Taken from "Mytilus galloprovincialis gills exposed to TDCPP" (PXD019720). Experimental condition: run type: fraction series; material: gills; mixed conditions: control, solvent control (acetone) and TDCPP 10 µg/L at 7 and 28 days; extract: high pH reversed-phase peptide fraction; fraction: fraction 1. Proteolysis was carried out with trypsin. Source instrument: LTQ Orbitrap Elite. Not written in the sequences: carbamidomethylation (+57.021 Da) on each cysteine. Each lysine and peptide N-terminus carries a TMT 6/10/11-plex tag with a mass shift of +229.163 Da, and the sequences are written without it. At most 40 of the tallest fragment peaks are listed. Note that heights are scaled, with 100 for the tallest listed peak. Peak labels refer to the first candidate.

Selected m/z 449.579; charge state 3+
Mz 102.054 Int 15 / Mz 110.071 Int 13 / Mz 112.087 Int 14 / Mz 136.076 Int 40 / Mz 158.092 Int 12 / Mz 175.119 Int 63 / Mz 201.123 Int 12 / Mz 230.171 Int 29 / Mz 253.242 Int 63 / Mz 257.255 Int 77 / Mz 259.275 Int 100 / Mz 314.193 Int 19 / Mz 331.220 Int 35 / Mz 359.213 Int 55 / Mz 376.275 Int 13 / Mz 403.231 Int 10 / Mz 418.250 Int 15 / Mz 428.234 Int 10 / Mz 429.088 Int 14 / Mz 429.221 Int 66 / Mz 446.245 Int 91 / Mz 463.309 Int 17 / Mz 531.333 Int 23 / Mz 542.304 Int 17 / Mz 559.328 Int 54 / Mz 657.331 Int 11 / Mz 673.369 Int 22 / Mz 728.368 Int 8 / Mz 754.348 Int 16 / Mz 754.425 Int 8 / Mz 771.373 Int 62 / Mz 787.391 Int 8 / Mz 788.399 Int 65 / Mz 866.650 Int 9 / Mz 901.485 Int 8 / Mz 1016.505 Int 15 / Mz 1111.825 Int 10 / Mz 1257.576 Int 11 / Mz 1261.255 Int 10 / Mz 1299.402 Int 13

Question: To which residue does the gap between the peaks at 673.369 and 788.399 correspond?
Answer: Between the peaks lies a gap of 115.030, matching aspartate (D), for which the residue mass is 115.027.

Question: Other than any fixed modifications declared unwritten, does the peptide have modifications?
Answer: None to report.

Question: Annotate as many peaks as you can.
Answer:
  446.25 b2
  429.22 y3-17
  788.40 b5
  175.12 y1
  771.37 b5-17
  359.21 b1
  559.33 b3
  331.22 y2
  230.17 whole tag
  531.33 a3
  673.37 b4
  314.19 y2-17
  542.30 y4-17
  102.05 imm E
  418.25 a2
  1016.51 b7
  112.09 imm R-17
  201.12 internal SL
  158.09 y1-17
  657.33 y5-17
  428.23 b2-18
  901.49 b6

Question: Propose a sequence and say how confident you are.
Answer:
1. ESLNDLDRR (firm)